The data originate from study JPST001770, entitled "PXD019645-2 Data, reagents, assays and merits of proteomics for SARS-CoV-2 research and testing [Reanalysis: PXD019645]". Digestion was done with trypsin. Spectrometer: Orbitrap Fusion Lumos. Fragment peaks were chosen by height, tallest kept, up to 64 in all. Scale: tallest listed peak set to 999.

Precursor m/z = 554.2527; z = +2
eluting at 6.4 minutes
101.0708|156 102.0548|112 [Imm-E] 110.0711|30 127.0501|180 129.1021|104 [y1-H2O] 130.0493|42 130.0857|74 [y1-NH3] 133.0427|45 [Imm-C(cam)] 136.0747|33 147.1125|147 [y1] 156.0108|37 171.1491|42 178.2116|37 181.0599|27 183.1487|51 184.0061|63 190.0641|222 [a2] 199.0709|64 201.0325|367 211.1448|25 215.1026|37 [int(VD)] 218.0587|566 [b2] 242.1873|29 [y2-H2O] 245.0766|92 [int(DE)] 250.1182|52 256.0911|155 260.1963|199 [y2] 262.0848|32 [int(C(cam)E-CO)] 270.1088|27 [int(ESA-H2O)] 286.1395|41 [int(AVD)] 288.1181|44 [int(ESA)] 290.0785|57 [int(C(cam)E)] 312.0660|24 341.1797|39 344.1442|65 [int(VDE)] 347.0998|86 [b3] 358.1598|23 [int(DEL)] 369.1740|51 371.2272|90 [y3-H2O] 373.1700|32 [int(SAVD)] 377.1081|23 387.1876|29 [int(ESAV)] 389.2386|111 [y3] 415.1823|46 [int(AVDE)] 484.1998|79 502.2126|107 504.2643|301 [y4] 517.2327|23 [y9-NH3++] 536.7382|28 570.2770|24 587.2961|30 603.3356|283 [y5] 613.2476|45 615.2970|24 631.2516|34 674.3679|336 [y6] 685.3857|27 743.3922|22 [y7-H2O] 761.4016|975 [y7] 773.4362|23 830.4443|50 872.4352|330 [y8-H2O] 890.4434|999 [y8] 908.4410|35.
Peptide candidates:
* GC(cam)ESAVDELK - 0.99
Modifications: carbamidomethylation on C2 | Chemical formula: C44H74N12O19S | Monoisotopic mass: 1106.4914 Da | Precursor error: -0.5 ppm | Intensity explained: 74% | Cleavages seen: 8 of 9 | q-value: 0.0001